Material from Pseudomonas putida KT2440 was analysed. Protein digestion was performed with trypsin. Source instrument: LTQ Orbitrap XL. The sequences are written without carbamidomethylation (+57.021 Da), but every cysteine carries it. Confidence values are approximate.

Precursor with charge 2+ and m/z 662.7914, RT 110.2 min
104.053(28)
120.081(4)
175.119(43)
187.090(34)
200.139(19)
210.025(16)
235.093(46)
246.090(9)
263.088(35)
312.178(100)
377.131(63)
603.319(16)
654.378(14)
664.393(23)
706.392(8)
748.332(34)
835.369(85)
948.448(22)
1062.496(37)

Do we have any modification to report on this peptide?
No, there is none to report.

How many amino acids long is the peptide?
Length: 11 residues.

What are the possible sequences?
MMNLSSSFDHR
Certainty: almost certain, 99%

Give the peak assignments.
104.053 immonium M; 120.081 immonium F; 175.119 y1; 235.093 a2; 246.090 int MN; 263.088 b2; 312.178 y2; 377.131 b3; 748.332 y6; 835.369 y7; 948.448 y8; 1062.496 y9

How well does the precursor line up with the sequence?
Error in ppm: -1.3 (calculated m/z 662.7923).

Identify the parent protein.
Lipoamide acyltransferase component of branched-chain alpha-keto acid dehydrogenase complex (bkdB, P09062), residues 386 to 396; the same sequence is also encoded elsewhere (other genes: 24).

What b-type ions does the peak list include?
b2 and b3.

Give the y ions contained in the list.
y1, y2, y6, y7, y8 and y9.